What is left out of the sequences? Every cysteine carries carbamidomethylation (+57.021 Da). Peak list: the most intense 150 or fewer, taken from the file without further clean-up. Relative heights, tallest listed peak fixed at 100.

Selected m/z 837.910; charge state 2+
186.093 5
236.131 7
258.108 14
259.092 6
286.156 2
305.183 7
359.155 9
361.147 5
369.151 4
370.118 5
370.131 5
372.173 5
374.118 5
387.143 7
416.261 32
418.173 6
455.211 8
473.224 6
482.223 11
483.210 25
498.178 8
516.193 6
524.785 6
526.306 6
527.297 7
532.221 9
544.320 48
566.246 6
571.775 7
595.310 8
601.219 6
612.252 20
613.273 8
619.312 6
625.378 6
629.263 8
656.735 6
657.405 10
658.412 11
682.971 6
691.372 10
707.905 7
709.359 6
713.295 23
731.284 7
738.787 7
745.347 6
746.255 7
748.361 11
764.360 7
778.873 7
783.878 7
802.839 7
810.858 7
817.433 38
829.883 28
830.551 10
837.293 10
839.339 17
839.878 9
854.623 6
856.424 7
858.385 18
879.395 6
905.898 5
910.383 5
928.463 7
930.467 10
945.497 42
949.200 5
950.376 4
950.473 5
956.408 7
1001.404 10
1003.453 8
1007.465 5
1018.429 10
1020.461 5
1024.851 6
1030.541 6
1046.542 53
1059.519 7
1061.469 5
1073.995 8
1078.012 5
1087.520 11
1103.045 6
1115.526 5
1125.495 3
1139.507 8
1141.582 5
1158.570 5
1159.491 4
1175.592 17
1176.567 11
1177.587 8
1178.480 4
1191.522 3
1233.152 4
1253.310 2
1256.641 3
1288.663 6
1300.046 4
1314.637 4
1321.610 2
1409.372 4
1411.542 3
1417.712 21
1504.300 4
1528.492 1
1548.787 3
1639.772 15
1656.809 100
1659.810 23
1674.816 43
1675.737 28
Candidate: QEELETQCIQLQR [secure]
Mods: only the fixed ones | Calculated monoisotopic mass: 1673.8043 Da | Matched intensity: 38% | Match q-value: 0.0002 | Organism: Mus musculus
Annotation: 258.108: b2; 359.155: a3; 416.261: y3; 473.224: int ELET; 482.223: b4-H2O; 483.210: b4-NH3; 526.306: y4-H2O; 527.297: y4-NH3; 544.320: y4; 612.252: b5-NH3; 657.405: y5; 709.359: y11++; 713.295: b6-NH3; 817.433: y6; 858.385: b7; 928.463: y7-NH3; 945.497: y7; 1046.542: y8; 1175.592: y9; 1288.663: y10; 1417.712: y11; 1674.816: parent

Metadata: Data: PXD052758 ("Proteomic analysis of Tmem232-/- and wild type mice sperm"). Material from Mus musculus was analysed. The digesting enzyme was trypsin. Recorded on timsTOF Pro. Charge deconvolution was applied to those fragments whose charge was readable.